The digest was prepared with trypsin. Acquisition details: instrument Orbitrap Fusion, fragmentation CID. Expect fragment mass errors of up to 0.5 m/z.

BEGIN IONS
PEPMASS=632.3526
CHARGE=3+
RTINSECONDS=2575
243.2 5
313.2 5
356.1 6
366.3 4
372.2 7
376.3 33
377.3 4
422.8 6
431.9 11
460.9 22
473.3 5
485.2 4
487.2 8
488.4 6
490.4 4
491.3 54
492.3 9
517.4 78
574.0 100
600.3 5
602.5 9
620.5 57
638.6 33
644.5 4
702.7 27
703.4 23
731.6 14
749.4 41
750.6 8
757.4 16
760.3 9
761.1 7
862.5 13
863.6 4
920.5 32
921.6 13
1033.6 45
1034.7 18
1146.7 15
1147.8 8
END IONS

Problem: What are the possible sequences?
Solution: {"[TMT6plex]-EGEVLYIIEEDK[TMT6plex]": "99%"}

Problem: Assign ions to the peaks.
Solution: y1 = 376.3 | y1 isotope = 377.3 | y5^2+ = 431.9 | b6^2+ = 460.9 | y2-H2O = 473.3 | y2 = 491.3 | y2 isotope = 492.3 | b7^2+ or a3 = 517.4 | b8^2+ = 574.0 | y3 = 620.5 | b9^2+ = 638.6 | b4 = 644.5 | b10^2+ = 702.7 | y10-H2O^2+ = 731.6 | y4 = 749.4 | y4 isotope = 750.6 | b5 = 757.4 | y5 = 862.5 | y5 isotope = 863.6 | b6 = 920.5 | b6 isotope = 921.6 | b7 = 1033.6 | b7 isotope = 1034.7 | b8 = 1146.7 | b8 isotope = 1147.8

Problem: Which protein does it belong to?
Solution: Formin-binding protein 1-like (FNBP1L, Q5T0N5), residues 561 to 572.

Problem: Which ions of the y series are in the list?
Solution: y1, y2, y3, y4 and y5.

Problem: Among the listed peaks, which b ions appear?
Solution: b4, b5, b6, b7, b8, b9 and b10.